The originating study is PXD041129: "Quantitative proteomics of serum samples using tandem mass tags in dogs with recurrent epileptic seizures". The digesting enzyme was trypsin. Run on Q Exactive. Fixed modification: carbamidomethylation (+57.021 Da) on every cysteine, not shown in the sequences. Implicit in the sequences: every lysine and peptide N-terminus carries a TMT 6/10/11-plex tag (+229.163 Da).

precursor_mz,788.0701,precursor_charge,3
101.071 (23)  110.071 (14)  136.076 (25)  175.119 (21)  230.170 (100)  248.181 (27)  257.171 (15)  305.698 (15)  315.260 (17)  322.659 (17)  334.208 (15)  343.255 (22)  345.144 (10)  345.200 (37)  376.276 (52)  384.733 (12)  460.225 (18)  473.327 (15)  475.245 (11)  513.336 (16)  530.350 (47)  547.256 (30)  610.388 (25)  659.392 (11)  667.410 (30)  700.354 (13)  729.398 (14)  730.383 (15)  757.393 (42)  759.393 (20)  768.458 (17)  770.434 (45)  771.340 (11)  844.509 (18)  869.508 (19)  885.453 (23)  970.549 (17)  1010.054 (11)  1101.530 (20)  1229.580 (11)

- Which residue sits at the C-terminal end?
  Lysine, K.

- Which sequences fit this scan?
  N(+0.98)DSPIQTDQYTTTGPHK [99%]

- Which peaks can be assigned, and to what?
  - Imm-Q, 101.071
- Imm-H, 110.071
- Imm-Y, 136.076
- intact tag, 230.170
- y2(2+), 257.171
- y3(2+), 305.698
- y4(2+), 334.208
- b1, 345.200
- y1, 376.276
- y5(2+), 384.733
- b2, 460.225
- y2, 513.336
- b3, 547.256
- y3, 610.388
- y4, 667.410
- a5, 729.398
- b5, 757.393
- y5, 768.458
- y6, 869.508
- b6, 885.453
- y7, 970.549
- b8, 1101.530
- b9, 1229.580

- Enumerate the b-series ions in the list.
  b1, b2, b3, b5, b6, b8 and b9.